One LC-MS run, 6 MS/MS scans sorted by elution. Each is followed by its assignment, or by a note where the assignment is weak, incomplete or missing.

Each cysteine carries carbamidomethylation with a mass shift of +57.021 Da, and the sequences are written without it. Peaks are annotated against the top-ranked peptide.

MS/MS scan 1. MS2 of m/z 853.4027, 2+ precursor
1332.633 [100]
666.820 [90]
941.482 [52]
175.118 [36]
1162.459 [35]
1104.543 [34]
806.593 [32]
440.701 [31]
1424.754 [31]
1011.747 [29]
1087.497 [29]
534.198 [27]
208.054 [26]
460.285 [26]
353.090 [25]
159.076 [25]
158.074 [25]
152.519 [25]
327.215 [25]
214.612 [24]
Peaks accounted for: y1 = 175.118, y4 = 460.285, y8 = 941.482, y9 = 1104.543, y11 = 1332.633, y11 2+ = 666.820, b2 = 159.076
Peptide: TGQSPMYENTHLATR - highly likely
Explained intensity: 50%; Bonds covered: 6 of 14; Taxon: Sparus aurata; Precursor neutral mass: 1704.791 Da

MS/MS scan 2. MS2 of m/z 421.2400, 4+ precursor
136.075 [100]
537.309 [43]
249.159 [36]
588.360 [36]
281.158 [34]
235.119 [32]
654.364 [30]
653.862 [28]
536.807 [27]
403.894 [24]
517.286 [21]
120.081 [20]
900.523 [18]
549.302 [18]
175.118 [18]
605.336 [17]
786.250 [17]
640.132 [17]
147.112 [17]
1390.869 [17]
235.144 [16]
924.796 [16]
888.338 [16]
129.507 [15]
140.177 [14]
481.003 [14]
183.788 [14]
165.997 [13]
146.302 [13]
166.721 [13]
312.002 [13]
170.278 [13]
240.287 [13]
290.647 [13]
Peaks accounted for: y1 = 175.118, y4 2+ = 281.158, y9 2+ = 536.807, y10 2+ = 605.336, y10 3+ = 403.894, y11 2+ = 653.862, a2 = 235.144, Imm-Y = 136.075, y11 2+ M+1 = 654.364
Peptide: VYIPHGLILDRTER - highly likely
Explained intensity: 38%; Bonds covered: 5 of 13; Taxon: Sparus aurata; Precursor neutral mass: 1680.931 Da

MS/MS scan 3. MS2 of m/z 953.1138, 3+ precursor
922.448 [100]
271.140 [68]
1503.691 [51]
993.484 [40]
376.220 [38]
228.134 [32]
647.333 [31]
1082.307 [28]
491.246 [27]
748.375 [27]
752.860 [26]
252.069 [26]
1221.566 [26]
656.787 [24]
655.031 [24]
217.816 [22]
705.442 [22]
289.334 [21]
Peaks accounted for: y4 = 376.220, y5 = 491.246, y7 = 647.333, y8 = 748.375, y10 = 922.448, y11 = 993.484, y13 = 1221.566, y16 = 1503.691, b3 = 271.140, NI internal = 228.134
Peptide: GVNIGGAGSYVYDTPANNNASSTGVDSAAK - highly likely
Explained intensity: 70%; Bonds covered: 9 of 29; Taxon: Sparus aurata; Precursor neutral mass: 2856.320 Da

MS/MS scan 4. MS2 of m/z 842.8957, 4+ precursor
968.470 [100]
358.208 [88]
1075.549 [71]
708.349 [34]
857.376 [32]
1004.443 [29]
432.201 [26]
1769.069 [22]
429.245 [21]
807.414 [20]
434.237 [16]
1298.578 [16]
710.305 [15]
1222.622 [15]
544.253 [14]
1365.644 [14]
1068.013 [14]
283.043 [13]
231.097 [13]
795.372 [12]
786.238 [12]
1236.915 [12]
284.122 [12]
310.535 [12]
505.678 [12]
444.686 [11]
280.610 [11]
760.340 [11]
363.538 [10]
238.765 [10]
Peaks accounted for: y3 = 432.201, y5 = 708.349, y6 = 807.414, y16 2+ = 968.470, y18 2+ = 1068.013, b6 = 710.305, b7 = 857.376, b8 = 1004.443, TE internal = 231.097
Peptide: LDHNTEFFTEAQPFNGRPNSMQVYIPCR - highly likely
Explained intensity: 41%; Bonds covered: 8 of 27; Taxon: Sparus aurata; Precursor neutral mass: 3367.554 Da

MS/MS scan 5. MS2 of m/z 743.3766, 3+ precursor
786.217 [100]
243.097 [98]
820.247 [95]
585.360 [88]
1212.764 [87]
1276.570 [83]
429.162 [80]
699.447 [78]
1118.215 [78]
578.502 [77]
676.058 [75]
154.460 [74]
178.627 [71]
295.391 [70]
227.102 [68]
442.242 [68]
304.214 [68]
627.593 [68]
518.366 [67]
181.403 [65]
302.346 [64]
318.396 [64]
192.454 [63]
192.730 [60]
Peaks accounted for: y5 = 585.360, b2 = 243.097, b4 = 429.162
Peptide: (+42.01)-AEEGVAAGGVM(+15.99)DVNTALPEVLK - about even
Precursor neutral mass: 2227.108 Da

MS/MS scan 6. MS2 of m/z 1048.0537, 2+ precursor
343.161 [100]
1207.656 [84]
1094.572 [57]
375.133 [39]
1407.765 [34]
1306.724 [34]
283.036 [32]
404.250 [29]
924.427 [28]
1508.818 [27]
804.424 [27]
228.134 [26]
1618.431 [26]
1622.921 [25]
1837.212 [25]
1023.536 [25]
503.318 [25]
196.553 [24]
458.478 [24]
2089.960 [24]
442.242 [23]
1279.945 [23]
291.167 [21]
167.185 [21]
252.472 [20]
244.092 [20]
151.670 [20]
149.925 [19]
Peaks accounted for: y3 = 291.167, y4 = 404.250, y5 = 503.318, y9 = 1023.536, y10 = 1094.572, y11 = 1207.656, y12 = 1306.724, y13 = 1407.765, y14 = 1508.818, b2 = 228.134, b3 = 343.161, QD internal = 244.092, QDM internal = 375.133
Peptide: VQDMLTTVLAYIEDVLSGK - almost certain
Explained intensity: 59%; Bonds covered: 11 of 18; Taxon: Sparus aurata; Precursor neutral mass: 2094.093 Da

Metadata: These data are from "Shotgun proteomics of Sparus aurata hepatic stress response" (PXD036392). Organism of origin: Sparus aurata. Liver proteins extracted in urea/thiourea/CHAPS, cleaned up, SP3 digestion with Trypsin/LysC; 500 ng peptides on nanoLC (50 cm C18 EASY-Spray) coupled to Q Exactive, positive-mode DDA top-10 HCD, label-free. The sample: material: liver; trial: net handling; time: 45 days. Peptides were generated by digestion with trypsin. Spectra from Q Exactive.